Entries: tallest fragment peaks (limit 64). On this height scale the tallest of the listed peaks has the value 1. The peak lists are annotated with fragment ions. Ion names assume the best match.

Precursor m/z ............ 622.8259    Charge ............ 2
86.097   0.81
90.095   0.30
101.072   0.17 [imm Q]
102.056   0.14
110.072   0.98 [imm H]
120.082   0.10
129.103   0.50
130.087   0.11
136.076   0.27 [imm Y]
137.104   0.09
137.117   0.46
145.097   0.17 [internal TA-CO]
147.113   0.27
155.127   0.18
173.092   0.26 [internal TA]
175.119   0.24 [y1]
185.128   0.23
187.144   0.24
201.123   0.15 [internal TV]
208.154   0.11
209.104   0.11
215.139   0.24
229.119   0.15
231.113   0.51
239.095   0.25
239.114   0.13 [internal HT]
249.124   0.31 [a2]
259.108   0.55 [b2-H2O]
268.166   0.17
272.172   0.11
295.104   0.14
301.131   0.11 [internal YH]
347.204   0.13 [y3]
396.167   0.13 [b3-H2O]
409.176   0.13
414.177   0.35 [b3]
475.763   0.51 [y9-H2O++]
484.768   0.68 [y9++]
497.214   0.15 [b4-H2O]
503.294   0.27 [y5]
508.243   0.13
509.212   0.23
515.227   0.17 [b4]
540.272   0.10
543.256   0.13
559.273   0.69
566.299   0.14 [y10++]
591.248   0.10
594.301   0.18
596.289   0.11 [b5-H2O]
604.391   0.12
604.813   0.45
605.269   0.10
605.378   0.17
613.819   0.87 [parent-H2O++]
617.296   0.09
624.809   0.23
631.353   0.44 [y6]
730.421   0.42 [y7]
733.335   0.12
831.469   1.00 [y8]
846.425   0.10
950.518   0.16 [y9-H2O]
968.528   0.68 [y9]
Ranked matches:
1. [+42.0106]-AYHTVQGVTAR: 85%
Modifications: acetylation on the N-terminus; Molecular formula: C54H85N17O17; Order not shown by the fragments: G7-V8, T9-A10

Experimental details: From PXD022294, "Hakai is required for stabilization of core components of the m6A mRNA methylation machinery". Biological source: Drosophila melanogaster. Experimental condition: strain: S2R+; material: cells; silac mix: Hakai knockdown (heavy) vs lacZ control knockdown (light), forward. Digestion was done with trypsin. The mass spectrometer used was Q Exactive Plus, with HCD as the fragmentation method.